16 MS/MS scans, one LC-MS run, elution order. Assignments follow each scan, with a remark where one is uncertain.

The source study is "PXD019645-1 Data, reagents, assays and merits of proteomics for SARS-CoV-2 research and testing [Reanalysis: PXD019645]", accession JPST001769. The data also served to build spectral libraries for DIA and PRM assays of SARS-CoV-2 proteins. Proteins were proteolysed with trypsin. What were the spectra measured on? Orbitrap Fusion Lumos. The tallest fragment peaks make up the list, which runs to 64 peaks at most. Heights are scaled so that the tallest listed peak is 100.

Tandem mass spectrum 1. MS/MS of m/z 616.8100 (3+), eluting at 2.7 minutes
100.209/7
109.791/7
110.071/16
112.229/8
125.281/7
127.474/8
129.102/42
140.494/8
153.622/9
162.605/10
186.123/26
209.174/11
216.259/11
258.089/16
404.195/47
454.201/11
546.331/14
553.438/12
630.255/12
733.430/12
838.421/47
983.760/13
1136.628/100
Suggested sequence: unknown

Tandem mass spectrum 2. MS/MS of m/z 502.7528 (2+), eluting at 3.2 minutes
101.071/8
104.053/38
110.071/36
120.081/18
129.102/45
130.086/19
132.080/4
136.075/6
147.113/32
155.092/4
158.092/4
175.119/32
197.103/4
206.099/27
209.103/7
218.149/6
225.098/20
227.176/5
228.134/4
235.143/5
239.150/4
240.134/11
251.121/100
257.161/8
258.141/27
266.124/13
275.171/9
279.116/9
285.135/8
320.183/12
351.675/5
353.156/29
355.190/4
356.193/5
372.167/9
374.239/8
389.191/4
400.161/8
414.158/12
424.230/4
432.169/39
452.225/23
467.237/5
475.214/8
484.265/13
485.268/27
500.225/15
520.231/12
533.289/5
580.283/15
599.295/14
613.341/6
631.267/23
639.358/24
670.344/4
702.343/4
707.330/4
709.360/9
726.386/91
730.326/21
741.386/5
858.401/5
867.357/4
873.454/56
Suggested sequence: MFSHQVQK (99%)
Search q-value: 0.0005
Ions assigned: 101.071 = imm. Q, 104.053 = imm. M, 110.071 = imm. H, 120.081 = imm. F, 129.102 = y1-H2O, 130.086 = y1-NH3, 147.113 = y1, 197.103 = internal-SH-CO, 225.098 = internal-SH, 228.134 = internal-QV, 251.121 = a2, 257.161 = y2-H2O, 258.141 = y2-NH3, 266.124 = internal-HQ, 275.171 = y2, 279.116 = b2, 320.183 = y5 2+, 353.156 = internal-SHQ, 355.190 = y6-NH3 2+, 356.193 = internal-QVQ, 372.167 = internal-FSH, 374.239 = y3, 452.225 = internal-SHQV, 485.268 = y4-NH3, 500.225 = internal-FSHQ, 631.267 = b5, 639.358 = y5, 702.343 = a6, 709.360 = y6-NH3, 726.386 = y6, 730.326 = b6, 858.401 = b7, 873.454 = y7

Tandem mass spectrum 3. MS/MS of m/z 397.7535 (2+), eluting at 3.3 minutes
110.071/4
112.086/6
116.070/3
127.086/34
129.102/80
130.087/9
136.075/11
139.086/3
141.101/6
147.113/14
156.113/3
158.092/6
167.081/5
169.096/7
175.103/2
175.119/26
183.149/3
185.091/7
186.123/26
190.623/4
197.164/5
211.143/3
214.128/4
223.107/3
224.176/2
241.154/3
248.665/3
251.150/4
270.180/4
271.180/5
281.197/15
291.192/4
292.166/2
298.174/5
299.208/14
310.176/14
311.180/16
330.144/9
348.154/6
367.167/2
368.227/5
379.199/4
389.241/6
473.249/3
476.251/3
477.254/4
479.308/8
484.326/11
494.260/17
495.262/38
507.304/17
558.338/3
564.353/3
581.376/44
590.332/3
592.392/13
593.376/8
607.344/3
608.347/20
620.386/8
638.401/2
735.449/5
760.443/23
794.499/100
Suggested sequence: unknown

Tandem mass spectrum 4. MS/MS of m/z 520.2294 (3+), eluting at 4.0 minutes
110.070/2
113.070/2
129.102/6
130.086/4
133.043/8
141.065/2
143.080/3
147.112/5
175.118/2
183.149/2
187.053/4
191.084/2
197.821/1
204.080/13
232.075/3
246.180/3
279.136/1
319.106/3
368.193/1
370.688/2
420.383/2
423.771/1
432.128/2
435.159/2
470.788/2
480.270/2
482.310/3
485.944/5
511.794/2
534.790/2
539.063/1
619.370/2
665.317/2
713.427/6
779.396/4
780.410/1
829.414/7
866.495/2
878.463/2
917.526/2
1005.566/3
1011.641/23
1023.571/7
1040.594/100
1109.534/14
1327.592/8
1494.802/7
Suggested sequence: C[+57.0215]ASMC[+57.0215]AVC[+57.0215]HHVVK (99%)
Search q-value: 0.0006
Ions assigned: 110.070 = imm. H, 129.102 = y1-H2O, 130.086 = y1-NH3, 133.043 = a1, 147.112 = y1, 204.080 = a2, 232.075 = b2, 246.180 = y2, 319.106 = b3, 482.310 = y4, 619.370 = y5, 779.396 = y6, 878.463 = y7, 1109.534 = y9, 1327.592 = y11

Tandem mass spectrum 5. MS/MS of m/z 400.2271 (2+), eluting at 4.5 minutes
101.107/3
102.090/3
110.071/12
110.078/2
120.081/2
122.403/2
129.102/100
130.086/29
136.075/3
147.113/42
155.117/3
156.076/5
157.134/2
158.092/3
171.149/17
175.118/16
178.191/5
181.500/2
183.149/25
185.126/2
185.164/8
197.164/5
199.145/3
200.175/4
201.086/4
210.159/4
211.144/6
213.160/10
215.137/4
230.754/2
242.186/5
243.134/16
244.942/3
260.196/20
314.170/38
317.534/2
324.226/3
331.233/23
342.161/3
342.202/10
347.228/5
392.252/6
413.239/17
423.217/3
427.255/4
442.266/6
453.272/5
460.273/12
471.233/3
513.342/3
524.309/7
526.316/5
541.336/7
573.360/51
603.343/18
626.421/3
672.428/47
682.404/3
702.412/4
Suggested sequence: no reliable match

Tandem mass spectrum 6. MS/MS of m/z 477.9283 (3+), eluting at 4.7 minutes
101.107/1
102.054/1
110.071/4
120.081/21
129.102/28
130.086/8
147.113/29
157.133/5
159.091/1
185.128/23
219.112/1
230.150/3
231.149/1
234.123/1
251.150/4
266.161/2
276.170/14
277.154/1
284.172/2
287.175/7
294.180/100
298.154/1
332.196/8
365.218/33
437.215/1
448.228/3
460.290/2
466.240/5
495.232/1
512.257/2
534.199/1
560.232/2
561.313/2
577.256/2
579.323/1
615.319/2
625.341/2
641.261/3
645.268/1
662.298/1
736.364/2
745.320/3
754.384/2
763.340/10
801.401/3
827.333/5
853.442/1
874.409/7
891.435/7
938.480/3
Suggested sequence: LHNTIVEINNHK (99%)
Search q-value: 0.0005
Ions assigned: 101.107 = imm. K, 102.054 = imm. E, 110.071 = imm. H, 129.102 = y1-H2O, 130.086 = y1-NH3, 147.113 = y1, 251.150 = b2, 266.161 = y2-H2O, 284.172 = y2, 448.228 = b4-H2O, 466.240 = b4, 495.232 = y4-NH3, 512.257 = y4, 561.313 = b5-H2O, 579.323 = b5, 625.341 = y5, 754.384 = y6

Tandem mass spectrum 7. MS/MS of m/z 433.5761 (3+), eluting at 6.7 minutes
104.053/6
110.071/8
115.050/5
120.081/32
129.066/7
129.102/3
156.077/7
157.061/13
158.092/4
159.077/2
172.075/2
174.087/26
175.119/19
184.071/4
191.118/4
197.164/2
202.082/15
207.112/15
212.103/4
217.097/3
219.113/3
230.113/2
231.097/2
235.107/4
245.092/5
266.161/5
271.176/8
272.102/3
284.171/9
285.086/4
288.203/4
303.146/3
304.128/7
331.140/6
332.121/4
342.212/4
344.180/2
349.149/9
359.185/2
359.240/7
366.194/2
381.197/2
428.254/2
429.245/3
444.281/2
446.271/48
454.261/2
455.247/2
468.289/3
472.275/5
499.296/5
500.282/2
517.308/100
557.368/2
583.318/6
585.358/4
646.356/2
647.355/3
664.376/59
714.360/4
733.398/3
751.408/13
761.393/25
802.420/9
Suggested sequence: KTELIMDAIHK (90%)
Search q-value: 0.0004
Ions assigned: 104.053 = imm. M, 110.071 = imm. H, 129.102 = y1-H2O, 266.161 = y2-H2O, 284.171 = y2, 444.281 = a4, 454.261 = b4-H2O, 455.247 = b4-NH3, 468.289 = y4, 472.275 = b4, 557.368 = a5, 583.318 = y5, 585.358 = b5, 714.360 = y6

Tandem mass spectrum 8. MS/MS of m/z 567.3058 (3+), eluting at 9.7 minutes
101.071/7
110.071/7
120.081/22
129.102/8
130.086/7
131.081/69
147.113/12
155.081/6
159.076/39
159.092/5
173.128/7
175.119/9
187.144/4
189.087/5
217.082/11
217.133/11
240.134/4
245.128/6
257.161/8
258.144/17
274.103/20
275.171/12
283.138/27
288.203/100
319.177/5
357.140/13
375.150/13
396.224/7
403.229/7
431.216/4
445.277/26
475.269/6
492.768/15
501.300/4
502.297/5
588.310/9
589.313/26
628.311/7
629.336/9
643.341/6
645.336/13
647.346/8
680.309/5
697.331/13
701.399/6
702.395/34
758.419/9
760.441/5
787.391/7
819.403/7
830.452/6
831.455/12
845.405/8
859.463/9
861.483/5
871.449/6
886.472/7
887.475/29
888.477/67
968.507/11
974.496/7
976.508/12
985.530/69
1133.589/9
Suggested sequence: no peptide assigned

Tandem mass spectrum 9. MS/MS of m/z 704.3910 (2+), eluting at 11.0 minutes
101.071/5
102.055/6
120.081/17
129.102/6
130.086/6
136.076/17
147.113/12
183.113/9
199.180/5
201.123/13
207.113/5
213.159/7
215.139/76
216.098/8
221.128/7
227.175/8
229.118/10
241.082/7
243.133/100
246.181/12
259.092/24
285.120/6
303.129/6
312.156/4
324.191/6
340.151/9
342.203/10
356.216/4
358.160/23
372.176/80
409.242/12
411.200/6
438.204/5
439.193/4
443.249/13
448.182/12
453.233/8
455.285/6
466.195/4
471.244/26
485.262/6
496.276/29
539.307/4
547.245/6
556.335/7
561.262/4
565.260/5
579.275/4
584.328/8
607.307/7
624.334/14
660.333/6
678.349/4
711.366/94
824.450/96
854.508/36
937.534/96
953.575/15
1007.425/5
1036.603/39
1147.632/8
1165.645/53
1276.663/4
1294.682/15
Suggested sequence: IEEVLLSQSYVK (99%)
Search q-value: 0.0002
Ions assigned: 101.071 = imm. Q, 102.055 = imm. E, 129.102 = y1-H2O, 130.086 = y1-NH3, 136.076 = imm. Y, 147.113 = y1, 183.113 = internal-LS-H2O, 199.180 = internal-LL-CO, 201.123 = internal-LS, 213.159 = internal-VL, 215.139 = a2, 216.098 = internal-SQ, 227.175 = internal-LL, 229.118 = internal-EV, 241.082 = internal-EE-H2O, 243.133 = b2, 246.181 = y2, 259.092 = internal-EE, 285.120 = internal-SQS-H2O, 303.129 = internal-SQS, 324.191 = internal-EVL-H2O, 340.151 = internal-EEV-H2O, 342.203 = internal-EVL, 358.160 = internal-EEV, 372.176 = b3, 409.242 = y3, 443.249 = a4, 453.233 = b4-H2O, 455.285 = internal-EVLL, 466.195 = internal-SQSY, 471.244 = b4, 496.276 = y4, 556.335 = a5, 584.328 = b5, 607.307 = y5-NH3, 624.334 = y5, 711.366 = y6, 824.450 = y7, 937.534 = y8, 1036.603 = y9, 1147.632 = y10-H2O, 1165.645 = y10, 1294.682 = y11

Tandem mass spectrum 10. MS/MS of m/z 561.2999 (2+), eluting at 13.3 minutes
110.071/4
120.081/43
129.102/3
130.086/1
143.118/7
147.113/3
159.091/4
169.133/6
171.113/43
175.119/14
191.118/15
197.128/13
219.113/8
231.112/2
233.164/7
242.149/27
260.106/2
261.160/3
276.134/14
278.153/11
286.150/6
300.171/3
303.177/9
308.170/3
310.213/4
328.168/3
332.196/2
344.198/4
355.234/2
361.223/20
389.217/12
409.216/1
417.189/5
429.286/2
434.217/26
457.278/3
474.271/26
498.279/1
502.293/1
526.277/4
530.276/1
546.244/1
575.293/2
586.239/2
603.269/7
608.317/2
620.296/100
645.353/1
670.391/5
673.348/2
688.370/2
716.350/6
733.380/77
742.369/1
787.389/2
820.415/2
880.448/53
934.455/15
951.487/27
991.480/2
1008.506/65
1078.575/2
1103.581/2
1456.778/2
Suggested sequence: LGAFLWMQR (99%)
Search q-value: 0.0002
Ions assigned: 120.081 = imm. F, 143.118 = a2, 159.091 = imm. W, 171.113 = b2, 175.119 = y1, 191.118 = internal-AF-CO, 219.113 = internal-AF, 233.164 = internal-FL-CO, 242.149 = b3, 260.106 = internal-MQ, 261.160 = internal-FL, 276.134 = internal-GAF, 286.150 = y2-NH3, 300.171 = internal-LW, 303.177 = y2, 332.196 = internal-AFL, 361.223 = a4, 389.217 = b4, 417.189 = y3-NH3, 434.217 = y3, 603.269 = y4-NH3, 620.296 = y4, 716.350 = y5-NH3, 733.380 = y5, 880.448 = y6, 934.455 = y7-NH3, 951.487 = y7, 991.480 = y8-NH3, 1008.506 = y8

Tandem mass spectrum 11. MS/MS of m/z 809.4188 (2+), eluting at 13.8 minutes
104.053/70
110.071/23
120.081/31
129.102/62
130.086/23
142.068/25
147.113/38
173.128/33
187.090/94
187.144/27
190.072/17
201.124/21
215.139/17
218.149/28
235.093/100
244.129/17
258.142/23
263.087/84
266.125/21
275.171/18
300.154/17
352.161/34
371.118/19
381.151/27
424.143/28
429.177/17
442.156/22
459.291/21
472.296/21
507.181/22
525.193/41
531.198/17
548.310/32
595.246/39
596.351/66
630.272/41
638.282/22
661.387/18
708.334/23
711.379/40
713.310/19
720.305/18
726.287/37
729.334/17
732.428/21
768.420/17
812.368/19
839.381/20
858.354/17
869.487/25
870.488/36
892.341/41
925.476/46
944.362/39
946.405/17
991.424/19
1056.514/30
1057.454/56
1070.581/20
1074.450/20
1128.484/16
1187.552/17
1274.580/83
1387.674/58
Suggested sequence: unidentified

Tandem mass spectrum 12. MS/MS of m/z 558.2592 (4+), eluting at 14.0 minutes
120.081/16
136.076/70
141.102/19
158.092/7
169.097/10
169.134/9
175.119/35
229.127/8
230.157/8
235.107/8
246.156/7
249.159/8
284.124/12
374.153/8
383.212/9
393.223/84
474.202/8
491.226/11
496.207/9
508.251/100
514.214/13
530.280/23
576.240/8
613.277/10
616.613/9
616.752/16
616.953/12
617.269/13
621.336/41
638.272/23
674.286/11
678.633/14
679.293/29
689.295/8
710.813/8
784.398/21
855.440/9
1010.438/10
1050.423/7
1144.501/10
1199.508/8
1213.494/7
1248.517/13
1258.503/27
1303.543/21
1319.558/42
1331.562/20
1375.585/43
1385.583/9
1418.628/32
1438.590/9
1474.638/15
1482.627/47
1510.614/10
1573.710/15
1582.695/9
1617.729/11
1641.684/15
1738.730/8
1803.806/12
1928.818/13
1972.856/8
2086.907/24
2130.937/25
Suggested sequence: no peptide assigned

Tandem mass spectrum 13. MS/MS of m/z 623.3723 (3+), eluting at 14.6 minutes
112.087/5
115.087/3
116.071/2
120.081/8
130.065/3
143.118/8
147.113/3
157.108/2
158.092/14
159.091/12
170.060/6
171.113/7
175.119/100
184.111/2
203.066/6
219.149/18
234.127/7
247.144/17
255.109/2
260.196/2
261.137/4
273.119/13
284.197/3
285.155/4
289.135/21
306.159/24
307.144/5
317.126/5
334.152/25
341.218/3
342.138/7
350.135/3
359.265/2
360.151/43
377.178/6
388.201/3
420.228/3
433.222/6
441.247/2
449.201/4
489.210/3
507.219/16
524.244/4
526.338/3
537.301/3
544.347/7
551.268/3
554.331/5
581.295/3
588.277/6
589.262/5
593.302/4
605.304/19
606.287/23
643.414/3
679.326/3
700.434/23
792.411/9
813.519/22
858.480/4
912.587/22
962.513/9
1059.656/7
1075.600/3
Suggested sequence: unidentified

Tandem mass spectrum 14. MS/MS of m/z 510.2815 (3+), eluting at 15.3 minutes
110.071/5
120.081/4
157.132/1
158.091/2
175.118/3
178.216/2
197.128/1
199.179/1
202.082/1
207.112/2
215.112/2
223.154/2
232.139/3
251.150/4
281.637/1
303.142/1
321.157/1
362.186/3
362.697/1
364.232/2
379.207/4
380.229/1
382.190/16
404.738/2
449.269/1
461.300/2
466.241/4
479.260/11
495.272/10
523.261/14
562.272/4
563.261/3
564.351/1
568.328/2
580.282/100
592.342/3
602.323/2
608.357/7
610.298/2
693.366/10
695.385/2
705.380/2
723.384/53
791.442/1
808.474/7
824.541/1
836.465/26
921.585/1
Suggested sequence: MLHLLDIIGGSFGR (99%)
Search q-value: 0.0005
Ions assigned: 110.071 = imm. H, 120.081 = imm. F, 158.091 = y1-NH3, 175.118 = y1, 202.082 = internal-GGS, 215.112 = y2-NH3, 223.154 = internal-LH-CO, 232.139 = y2, 251.150 = internal-LH, 281.637 = y6-H2O 2+, 364.232 = internal-LHL, 379.207 = y3, 382.190 = b3, 466.241 = y4, 479.260 = internal-HLLD, 495.272 = b4, 523.261 = y5, 562.272 = y6-H2O, 563.261 = y6-NH3, 580.282 = y6, 608.357 = b5, 693.366 = y7, 695.385 = a6, 705.380 = b6-H2O, 723.384 = b6, 808.474 = a7, 836.465 = b7

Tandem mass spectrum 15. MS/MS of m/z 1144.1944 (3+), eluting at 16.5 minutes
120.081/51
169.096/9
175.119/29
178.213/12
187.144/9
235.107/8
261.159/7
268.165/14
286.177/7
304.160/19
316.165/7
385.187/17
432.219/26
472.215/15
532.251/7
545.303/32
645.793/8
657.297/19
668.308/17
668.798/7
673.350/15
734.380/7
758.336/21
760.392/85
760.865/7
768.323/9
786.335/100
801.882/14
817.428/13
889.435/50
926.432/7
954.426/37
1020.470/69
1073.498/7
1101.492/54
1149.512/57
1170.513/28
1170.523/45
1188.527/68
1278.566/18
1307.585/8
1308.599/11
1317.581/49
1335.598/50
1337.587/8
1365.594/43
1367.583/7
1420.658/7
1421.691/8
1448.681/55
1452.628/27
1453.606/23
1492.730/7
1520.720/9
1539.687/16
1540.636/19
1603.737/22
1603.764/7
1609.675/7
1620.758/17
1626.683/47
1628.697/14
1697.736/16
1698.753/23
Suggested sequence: ERGEGQEPAFSFLATLASSSSEEMESQLQER (99%)
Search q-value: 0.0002
Ions assigned: 120.081 = imm. F, 169.096 = internal-PA, 175.119 = y1, 235.107 = internal-FS, 261.159 = internal-FL, 268.165 = internal-LAT-H2O, 286.177 = internal-LAT, 304.160 = y2, 316.165 = internal-PAF, 432.219 = y3, 472.215 = b4, 545.303 = y4, 657.297 = b6, 668.308 = b12 2+, 673.350 = y5, 758.336 = a7, 760.392 = y6, 768.323 = b7-H2O, 786.335 = b7, 801.882 = b15-H2O 2+, 889.435 = y7, 926.432 = a9, 954.426 = b9, 1020.470 = y8, 1073.498 = a10, 1101.492 = b10, 1149.512 = y9, 1170.513 = b11-H2O, 1188.527 = b11, 1278.566 = y10, 1317.581 = b12-H2O, 1335.598 = b12, 1365.594 = y11, 1448.681 = b13, 1452.628 = y12, 1603.737 = b15-NH3, 1609.675 = y14-NH3, 1620.758 = b15, 1626.683 = y14, 1697.736 = y15, 1698.753 = y15 isotope

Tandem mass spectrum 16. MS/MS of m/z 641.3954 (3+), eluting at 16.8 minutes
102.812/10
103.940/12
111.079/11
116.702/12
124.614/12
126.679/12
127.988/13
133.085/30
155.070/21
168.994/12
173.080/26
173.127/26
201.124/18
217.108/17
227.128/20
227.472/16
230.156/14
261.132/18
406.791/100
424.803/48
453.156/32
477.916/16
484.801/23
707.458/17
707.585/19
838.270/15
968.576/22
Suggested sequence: no confident match